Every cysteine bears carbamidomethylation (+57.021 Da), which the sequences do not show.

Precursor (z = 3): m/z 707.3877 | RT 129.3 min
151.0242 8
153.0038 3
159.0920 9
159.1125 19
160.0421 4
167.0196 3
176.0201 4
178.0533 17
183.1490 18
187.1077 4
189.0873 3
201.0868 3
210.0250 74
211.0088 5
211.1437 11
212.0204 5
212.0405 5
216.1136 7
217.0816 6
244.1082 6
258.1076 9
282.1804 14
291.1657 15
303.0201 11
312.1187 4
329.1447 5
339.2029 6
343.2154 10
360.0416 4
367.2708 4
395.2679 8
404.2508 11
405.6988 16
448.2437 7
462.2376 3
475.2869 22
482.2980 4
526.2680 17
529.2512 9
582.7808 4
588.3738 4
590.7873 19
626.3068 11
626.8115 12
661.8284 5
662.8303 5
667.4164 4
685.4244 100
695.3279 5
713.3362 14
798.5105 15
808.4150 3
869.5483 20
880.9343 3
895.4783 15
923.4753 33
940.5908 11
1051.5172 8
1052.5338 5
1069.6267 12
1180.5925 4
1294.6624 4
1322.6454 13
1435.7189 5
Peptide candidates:
1. GWERPSPIQEAAIPIALSGK (confidence 99%)
Chemical formula: C96H154N26O28 | Calculated monoisotopic mass: 2119.1426 Da | Precursor mass error: -0.6 ppm | Matched intensity: 70% | Cleavages seen: 15 of 19 | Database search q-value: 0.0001 | From protein: ATP-dependent RNA helicase me31b (me31B, P23128) | Protein positions: 77-96 | Taxon: Drosophila melanogaster | Neutral mass: 2119.141 Da | Order taken from the database: G1-W2, E3-R4, S18-K20
Labelled peaks:
151.0242 8 (?)
153.0038 3 (?)
159.0920 9 (immonium W)
159.1125 19 (?)
160.0421 4 (?)
167.0196 3 (?)
176.0201 4 (?)
178.0533 17 (?)
183.1490 18 (int. PI-CO)
187.1077 4 (y2-NH3)
189.0873 3 (?)
201.0868 3 (int. EA)
210.0250 74 (?)
211.0088 5 (?)
211.1437 11 (int. PI)
212.0204 5 (?)
212.0405 5 (?)
216.1136 7 (a2)
217.0816 6 (?)
244.1082 6 (b2)
258.1076 9 (int. QE)
282.1804 14 (int. AIP)
291.1657 15 (y3)
303.0201 11 (?)
312.1187 4 (?)
329.1447 5 (int. QEA)
339.2029 6 (int. PIQ)
343.2154 10 (y7 2+)
360.0416 4 (?)
367.2708 4 (?)
395.2679 8 (int. AIPI)
404.2508 11 (y4)
405.6988 16 (b7 2+)
448.2437 7 (?)
462.2376 3 (b8 2+)
475.2869 22 (y5)
482.2980 4 (int. PIALS)
526.2680 17 (b9 2+)
529.2512 9 (b4)
582.7808 4 (?)
588.3738 4 (y6)
590.7873 19 (b10 2+)
626.3068 11 (b5)
626.8115 12 (?)
661.8284 5 (b12 2+)
662.8303 5 (?)
667.4164 4 (y7-H2O)
685.4244 100 (y7)
695.3279 5 (b6-H2O)
713.3362 14 (b6)
798.5105 15 (y8)
808.4150 3 (?)
869.5483 20 (y9)
880.9343 3 (?)
895.4783 15 (a8)
923.4753 33 (b8)
940.5908 11 (y10)
1051.5172 8 (b9)
1052.5338 5 (?)
1069.6267 12 (y11)
1180.5925 4 (b10)
1294.6624 4 (a12)
1322.6454 13 (b12)
1435.7189 5 (b13)

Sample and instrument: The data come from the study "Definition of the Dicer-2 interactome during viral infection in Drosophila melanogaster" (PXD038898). Organism(s): Drosophila melanogaster. The sample: material: whole adult flies; extract: anti-GFP immunoprecipitate. Proteins were proteolysed with trypsin. Instrument used: Q Exactive.